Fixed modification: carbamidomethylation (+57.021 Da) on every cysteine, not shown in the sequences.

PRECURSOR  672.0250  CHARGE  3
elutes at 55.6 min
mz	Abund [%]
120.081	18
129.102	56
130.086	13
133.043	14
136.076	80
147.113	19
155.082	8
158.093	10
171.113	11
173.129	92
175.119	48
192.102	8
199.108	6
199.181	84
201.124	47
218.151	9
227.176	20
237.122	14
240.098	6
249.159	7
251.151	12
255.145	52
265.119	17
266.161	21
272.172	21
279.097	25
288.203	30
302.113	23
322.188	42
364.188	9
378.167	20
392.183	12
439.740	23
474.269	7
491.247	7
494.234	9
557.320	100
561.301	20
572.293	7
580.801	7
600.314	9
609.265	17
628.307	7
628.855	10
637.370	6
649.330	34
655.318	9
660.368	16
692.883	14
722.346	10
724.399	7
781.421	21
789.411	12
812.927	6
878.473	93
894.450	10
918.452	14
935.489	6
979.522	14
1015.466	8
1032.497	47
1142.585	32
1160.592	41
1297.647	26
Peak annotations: 136.076 -> immonium Y, 158.093 -> y1-NH3+, 175.119 -> y1+, 199.181 -> a2+, 227.176 -> b2+, 288.203 -> y2+, 378.167 -> int(YDV), 392.183 -> int(IYD), 474.269 -> y4+, 491.247 -> int(IYDV), 561.301 -> y5+, 580.801 -> y10++, 649.330 -> y11++, 660.368 -> y6+, 789.411 -> y7+, 812.927 -> y14++, 894.450 -> y15++, 918.452 -> y8+, 1015.466 -> y9-NH3+, 1032.497 -> y9+, 1142.585 -> y10-H2O+, 1160.592 -> y10+, 1297.647 -> y11+
Hits: {"IIYDVIHKNEEVSGELR": "99%"}
Precursor mass error: +0.0 ppm
Matched intensity: 39%
From protein: Tex protein, putative (TDE_1012, Q73NY8)
Location: 579-595
Organism: Treponema denticola

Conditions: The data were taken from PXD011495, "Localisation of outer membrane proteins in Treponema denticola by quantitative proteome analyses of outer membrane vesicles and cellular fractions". Taxon: Treponema denticola ATCC 35405. The protease used was trypsin. Setup: Q Exactive, HCD.